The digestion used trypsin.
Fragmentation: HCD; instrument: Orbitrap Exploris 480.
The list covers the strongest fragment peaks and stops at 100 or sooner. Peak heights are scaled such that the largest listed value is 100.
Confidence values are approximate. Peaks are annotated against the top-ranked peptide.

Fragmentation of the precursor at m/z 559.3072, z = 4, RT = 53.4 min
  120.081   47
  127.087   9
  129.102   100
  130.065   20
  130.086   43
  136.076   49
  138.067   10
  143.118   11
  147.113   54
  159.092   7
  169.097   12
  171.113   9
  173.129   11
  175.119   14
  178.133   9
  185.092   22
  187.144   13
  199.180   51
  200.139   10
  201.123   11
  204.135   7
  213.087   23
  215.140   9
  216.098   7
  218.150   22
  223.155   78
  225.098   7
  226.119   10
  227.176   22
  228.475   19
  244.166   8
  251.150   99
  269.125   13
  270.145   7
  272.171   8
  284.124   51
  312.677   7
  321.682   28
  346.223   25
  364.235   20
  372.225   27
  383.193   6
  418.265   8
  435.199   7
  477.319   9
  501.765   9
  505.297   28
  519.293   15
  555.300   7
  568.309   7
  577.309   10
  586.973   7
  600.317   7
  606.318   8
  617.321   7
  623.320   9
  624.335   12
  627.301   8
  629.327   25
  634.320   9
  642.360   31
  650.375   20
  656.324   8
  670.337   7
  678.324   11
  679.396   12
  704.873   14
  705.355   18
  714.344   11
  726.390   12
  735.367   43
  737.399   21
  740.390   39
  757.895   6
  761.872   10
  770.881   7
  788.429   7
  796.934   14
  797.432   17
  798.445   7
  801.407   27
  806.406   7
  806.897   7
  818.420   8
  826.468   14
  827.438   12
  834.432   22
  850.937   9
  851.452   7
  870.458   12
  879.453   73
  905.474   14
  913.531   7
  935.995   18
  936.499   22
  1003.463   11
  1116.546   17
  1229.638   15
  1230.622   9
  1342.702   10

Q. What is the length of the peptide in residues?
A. It has 22 residues.

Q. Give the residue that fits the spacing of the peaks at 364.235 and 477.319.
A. The spacing comes out at 113.084. That corresponds to leucine or isoleucine (L/I), residue mass 113.084.

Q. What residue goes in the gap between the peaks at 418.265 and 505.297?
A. Here the gap is 87.032, a match for serine (S) with its residue mass of 87.032.

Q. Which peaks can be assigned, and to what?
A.
129.102  y1-H2O
130.086  y1-NH3
147.113  y1
200.139  y2-H2O
201.123  y2-NH3
218.150  y2
223.155  a2
251.150  b2
312.677  y6-H2O 2+
321.682  y6 2+
346.223  b3-H2O
364.235  b3
418.265  y4
477.319  b4
505.297  y5
568.309  b11 2+
577.309  b17 3+
606.318  b18 3+
624.335  y19 3+
642.360  y6
704.873  b14 2+
740.390  b15 2+
757.895  y15 2+
796.934  b16 2+
797.432  b16 2+ 13C
801.407  y16 2+
850.937  y17 2+
879.453  y18 2+
935.995  y19 2+
936.499  y19 2+ 13C

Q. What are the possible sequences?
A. {"HLLIGVSSDRGLCGAIHSSIAK": "99%"}

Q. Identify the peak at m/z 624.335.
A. The ion y19 3+ gives the peak at m/z 624.335; it corresponds to the last 19 residues (IGVSSDRGLCGAIHSSIAK), charge 3+.

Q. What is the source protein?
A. ATP synthase F(1) complex subunit gamma, mitochondrial (ATP5F1C, P36542), residues 91 to 112.

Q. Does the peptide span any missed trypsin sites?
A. The number of missed sites is 1: after R10.